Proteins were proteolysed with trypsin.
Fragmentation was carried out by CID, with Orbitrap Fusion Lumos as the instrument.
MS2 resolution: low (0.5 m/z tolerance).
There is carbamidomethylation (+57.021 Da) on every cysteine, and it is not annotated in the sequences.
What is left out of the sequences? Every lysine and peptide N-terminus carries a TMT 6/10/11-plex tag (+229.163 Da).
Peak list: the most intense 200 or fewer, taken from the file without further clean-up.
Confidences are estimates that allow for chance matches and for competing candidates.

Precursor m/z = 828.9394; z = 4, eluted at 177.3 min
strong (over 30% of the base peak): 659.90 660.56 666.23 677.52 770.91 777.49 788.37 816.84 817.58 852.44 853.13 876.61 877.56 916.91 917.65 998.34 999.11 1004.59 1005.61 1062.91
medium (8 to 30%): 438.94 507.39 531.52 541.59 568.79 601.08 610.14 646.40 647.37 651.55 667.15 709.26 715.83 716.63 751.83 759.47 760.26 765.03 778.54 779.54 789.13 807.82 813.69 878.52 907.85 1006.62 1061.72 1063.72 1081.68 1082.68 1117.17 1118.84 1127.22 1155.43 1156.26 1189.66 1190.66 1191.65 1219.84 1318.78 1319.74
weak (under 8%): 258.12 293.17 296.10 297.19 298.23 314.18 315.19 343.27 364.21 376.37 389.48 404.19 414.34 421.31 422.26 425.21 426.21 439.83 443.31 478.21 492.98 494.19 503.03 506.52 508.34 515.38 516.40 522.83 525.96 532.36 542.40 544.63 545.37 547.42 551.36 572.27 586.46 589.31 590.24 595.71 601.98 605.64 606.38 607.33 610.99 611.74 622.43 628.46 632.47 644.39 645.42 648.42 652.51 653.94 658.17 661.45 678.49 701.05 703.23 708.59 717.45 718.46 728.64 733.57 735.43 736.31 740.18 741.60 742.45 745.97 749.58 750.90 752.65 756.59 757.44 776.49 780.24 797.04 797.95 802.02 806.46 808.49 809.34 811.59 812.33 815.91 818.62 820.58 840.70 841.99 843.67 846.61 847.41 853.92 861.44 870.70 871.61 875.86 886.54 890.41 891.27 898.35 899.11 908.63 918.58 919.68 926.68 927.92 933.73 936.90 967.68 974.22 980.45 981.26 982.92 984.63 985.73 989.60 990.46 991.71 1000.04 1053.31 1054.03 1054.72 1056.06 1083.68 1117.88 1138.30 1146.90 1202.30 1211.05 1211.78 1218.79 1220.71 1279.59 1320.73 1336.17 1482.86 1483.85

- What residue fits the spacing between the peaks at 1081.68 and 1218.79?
  Observed 137.11, residue mass 137.06, matched to histidine (H).

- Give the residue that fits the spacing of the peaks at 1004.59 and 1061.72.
  Here the gap is 57.13, a match for glycine (G) with its residue mass of 57.02.

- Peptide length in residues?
  26 amino acid residues.

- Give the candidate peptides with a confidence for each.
  LATMMVQGQEYEAGGSVIHPLNLHMK - 99%

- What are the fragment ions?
  b1 (343.27); y1 (376.37); b2 (414.34); y2 (507.39); y2+i (508.34); b3 (515.38); b3+i (516.40); b8^2 (531.52); y7^2 (541.59); y8^2 (610.14); y3 (644.39); b4 (646.40); b4+i (647.37); y18^3 (751.83); b5-H2O or y11^2 (759.47); b5 (777.49); b5+i (778.54); y13^2 (816.84); y14^2 (852.44); b6 (876.61); b6+i (877.56); y15^2 (916.91); y16^2 (998.34); b7 (1004.59); b7+i (1005.61); b8 (1061.72); y17^2 (1062.91); y7 (1081.68); y7+i (1082.68); y19^2 (1155.43); b9 (1189.66); y8 (1218.79); b10 (1318.78)

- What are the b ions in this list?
  b1, b2, b3, b4, b5, b6, b7, b8, b9 and b10.

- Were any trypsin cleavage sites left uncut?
  No site was missed.

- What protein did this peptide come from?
  Prenylcysteine oxidase 1 (PCYOX1, Q9UHG3), residues 75 to 100.